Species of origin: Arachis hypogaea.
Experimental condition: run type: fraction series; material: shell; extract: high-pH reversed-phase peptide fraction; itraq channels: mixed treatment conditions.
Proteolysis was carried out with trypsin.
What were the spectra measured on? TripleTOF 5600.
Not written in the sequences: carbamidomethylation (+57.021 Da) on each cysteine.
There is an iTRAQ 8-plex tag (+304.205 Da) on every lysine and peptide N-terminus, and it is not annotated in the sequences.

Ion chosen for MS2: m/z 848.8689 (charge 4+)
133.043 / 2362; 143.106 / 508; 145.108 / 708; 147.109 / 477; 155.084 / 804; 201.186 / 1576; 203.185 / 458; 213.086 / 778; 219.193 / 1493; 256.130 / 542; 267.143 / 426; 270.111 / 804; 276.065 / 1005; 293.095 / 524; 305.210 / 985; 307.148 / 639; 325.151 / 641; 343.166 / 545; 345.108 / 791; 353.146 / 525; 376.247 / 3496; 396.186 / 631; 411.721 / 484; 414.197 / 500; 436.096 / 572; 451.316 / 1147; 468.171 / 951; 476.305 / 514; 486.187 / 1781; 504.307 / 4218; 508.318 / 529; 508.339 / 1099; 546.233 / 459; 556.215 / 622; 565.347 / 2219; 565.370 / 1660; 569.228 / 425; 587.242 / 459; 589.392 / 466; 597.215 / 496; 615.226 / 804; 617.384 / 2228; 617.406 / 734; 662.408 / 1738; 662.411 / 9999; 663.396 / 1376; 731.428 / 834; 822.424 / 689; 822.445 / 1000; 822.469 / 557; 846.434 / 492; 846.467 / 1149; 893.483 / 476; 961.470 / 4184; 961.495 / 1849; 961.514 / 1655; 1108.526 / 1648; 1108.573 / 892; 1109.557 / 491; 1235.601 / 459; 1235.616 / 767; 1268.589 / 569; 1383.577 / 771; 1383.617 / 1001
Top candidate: AQLNDDFCDCPDGTDEPGTSACPGGK (99%)
PTMs: only the fixed ones; Chemical formula: C124[13C]14H214N38[15N]2O53S3; Monoisotopic mass: 3391.4852 Da; Precursor mass error: -11.4 ppm; Share of listed intensity explained: 56%; Cleavages seen: 16 of 25; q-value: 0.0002; Observed mass: 3391.446 Da
Annotated peaks: 133.043 -> immonium C(cam); 213.086 -> int PD; 256.130 -> int PGT; 270.111 -> int PDG; 276.065 -> int CD; 305.210 -> tag ion; 376.247 -> b1; 411.721 -> y5 2+; 414.197 -> int PGTSA; 436.096 -> int CDC; 451.316 -> y1; 476.305 -> a2; 504.307 -> b2; 508.339 -> y2; 565.370 -> y3; 589.392 -> a3; 615.226 -> int PDGTDE; 617.384 -> b3; 662.411 -> y4; 731.428 -> b4; 822.445 -> y5; 846.467 -> b5; 893.483 -> y6; 961.495 -> b6; 1108.573 -> b7; 1235.616 -> y10; 1268.589 -> b8; 1383.617 -> b9